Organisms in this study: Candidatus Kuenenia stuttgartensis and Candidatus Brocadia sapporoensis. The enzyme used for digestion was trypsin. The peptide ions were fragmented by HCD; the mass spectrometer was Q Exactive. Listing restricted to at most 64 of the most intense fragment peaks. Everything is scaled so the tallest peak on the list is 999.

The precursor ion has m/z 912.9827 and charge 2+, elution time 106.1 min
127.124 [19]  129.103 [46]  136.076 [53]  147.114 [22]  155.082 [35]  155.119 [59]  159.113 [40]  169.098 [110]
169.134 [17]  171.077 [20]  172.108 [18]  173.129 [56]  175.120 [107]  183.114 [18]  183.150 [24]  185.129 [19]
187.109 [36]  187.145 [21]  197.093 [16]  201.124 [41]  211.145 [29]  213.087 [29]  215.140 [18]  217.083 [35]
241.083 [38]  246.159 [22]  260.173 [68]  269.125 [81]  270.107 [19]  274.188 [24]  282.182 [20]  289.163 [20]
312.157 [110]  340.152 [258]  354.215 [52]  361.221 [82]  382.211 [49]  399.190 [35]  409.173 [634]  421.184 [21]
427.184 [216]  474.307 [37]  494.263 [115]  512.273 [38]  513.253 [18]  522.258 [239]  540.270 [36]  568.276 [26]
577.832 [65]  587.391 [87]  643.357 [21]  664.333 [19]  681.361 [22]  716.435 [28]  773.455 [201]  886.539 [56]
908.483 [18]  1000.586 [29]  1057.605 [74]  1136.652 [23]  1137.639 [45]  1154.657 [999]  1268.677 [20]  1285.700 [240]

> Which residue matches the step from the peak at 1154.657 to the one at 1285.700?
Here the gap is 131.043, a match for methionine (M) with its residue mass of 131.040.

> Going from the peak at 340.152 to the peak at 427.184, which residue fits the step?
For a gap of 87.032, the match is serine (S), with residue mass 87.032.

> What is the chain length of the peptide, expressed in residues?
Its length is 17 residues.

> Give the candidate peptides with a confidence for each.
(pyro)-QEVSIMPGNIGELLSVR (prob. 0.99)

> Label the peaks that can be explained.
175.120 [y1] | 274.188 [y2] | 361.221 [y3] | 474.307 [y4] | 587.391 [y5] | 716.435 [y6] | 773.455 [y7] | 886.539 [y8] | 1000.586 [y9] | 1057.605 [y10] | 1154.657 [y11] | 577.832 [y11++] | 1285.700 [y12] | 643.357 [y12++] | 241.083 [b2] | 340.152 [b3] | 427.184 [b4] | 540.270 [b5] | 1136.652 [y11-H2O] | 1137.639 [y11-NH3] | 1268.677 [y12-NH3] | 409.173 [b4-H2O] | 522.258 [b5-H2O] | 213.087 [a2] | 312.157 [a3] | 399.190 [a4] | 512.273 [a5] | 155.082 [int. PG] | 159.113 [int. VS-CO] | 169.098 [int. VS-H2O] | 173.129 [int. SI-CO] | 183.114 [int. SI-H2O] | 187.109 [int. VS] | 201.124 [int. SI] | 269.125 [int. PGN] | 382.211 [int. PGNI] | 568.276 [int. PGNIGE]